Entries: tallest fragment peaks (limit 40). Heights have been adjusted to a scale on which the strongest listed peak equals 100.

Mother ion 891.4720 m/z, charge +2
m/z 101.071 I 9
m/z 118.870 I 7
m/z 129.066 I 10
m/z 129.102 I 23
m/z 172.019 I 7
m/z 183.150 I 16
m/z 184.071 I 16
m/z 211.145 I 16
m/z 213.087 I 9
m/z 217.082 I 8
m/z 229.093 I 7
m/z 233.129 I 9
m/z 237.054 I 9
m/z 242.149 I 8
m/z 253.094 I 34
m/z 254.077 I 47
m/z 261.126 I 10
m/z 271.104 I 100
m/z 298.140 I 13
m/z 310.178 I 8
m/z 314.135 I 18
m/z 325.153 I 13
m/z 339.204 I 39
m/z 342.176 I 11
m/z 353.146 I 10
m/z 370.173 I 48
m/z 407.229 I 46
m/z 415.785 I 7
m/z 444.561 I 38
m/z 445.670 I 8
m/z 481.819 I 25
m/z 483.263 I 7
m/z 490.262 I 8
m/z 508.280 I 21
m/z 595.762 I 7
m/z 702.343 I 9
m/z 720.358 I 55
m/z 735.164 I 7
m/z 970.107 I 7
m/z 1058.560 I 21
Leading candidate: [Acetyl]-NNVILQPLQPDTPYK
Match probability: 99%
PTMs: acetylation on the N-terminus
Molecular formula: C81H128N20O25
Mass error: -3.6 ppm
Share of listed intensity explained: 78%
Source protein: Collagen alpha-1(XII) chain (COL12A1, Q99715)
Stretches of unproven order: N1-N2, L5-Q6, P7-Q9, P10-D11, Y14-K15
Ions assigned: 101.071 imm. Q; 129.066 a1; 129.102 y1-H2O; 183.150 internal PL-CO; 211.145 internal PL; 213.087 internal PD; 217.082 internal DT; 233.129 internal PY-CO; 242.149 internal LQ; 253.094 b2-H2O; 254.077 b2-NH3; 261.126 internal PY; 271.104 b2; 310.178 y2; 314.135 internal PDT; 339.204 internal LQP; 342.176 a3; 353.146 b3-NH3; 370.173 b3; 407.229 y3; 483.263 b4; 490.262 y4-H2O; 508.280 y4; 702.343 y6-H2O; 720.358 y6; 1058.560 y9

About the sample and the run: Organism: Homo sapiens. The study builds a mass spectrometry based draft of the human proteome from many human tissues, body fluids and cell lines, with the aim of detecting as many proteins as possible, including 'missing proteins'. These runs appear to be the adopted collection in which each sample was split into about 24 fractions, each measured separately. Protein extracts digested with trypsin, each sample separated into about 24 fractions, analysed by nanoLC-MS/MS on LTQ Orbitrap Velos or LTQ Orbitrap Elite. The peptides result from digestion with trypsin. Fragment ions were generated by HCD.